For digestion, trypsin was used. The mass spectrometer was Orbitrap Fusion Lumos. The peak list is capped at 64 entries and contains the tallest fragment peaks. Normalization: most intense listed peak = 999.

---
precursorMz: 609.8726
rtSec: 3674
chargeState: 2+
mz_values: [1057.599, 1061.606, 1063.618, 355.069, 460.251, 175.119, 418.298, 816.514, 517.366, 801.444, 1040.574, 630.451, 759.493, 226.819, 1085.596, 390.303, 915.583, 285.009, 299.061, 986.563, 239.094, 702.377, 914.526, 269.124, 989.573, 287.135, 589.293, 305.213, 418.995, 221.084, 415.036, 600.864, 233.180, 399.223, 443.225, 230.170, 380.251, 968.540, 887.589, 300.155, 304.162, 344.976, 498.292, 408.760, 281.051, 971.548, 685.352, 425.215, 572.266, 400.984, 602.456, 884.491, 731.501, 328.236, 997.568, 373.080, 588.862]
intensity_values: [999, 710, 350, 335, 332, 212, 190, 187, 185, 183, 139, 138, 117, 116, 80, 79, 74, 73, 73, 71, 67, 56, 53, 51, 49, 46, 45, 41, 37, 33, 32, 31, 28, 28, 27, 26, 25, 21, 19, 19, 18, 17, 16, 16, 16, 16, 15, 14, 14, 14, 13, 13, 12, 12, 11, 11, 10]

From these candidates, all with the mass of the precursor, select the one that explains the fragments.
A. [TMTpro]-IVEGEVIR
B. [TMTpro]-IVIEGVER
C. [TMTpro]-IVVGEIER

Select B ([TMTpro]-IVIEGVER). Series b and y, matched ions: 5 for A, 12 for B and 7 for C.

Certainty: very high
Peaks accounted for:
175.12,y1
287.14,y2-NH3
300.16,int(IEG)
304.16,y2
305.21,whole tag
390.30,a1
399.22,int(VIEG)
418.30,b1
443.23,y4-NH3
460.25,y4
517.37,b2
572.27,y5-NH3
589.29,y5
600.86,precursor-H2O++
602.46,a3
630.45,b3
685.35,y6-NH3
702.38,y6
731.50,a4
759.49,b4
801.44,y7
816.51,b5
887.59,a6
915.58,b6